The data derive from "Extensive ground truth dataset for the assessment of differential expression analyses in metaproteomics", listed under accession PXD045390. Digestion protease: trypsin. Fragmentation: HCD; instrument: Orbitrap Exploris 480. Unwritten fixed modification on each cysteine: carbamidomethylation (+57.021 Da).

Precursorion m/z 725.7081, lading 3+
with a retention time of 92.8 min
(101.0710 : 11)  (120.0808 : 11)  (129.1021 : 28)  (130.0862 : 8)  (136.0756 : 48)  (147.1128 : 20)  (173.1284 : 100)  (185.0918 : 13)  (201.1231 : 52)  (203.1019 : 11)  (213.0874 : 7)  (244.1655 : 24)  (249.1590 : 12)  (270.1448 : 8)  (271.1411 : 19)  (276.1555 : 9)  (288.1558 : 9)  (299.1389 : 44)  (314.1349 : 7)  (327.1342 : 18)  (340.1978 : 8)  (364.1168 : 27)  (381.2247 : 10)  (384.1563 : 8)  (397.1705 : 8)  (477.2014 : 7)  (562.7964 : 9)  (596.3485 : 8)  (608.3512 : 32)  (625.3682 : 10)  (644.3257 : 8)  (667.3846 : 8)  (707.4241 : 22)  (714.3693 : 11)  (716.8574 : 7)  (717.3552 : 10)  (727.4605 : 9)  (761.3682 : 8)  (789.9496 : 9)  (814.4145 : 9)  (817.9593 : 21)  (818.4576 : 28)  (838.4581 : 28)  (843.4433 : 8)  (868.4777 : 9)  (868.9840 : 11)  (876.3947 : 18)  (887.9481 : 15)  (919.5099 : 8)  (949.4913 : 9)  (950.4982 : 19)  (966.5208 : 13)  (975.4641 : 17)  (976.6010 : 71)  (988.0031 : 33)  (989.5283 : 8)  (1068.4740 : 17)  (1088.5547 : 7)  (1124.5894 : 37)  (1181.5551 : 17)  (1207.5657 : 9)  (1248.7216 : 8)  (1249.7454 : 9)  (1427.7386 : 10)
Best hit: TVSLFAEPNKIVDADEAVEK [confident]
Calculated mass: 2174.1107 Da
Precursor mass error: -3.8 ppm
Explained intensity: 36%
Cleavages seen: 11 of 19
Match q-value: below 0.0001
Order not fixed by the main ion series: T1-V2, A6-E7, P8-K10, A14-V18
Fragment assignments: 120.08: Imm-F; 129.10: y1-H2O; 130.09: y1-NH3; 147.11: y1; 173.13: a2; 201.12: b2; 270.14: b3-H2O; 276.16: y2; 288.16: b3; 340.20: int PNK; 714.37: y13 2+; 761.37: y7; 814.41: y15 2+; 876.39: y8; 887.95: y16 2+; 950.50: b18 2+; 975.46: y9; 988.00: y18 2+; 1088.55: y10; 1427.74: y13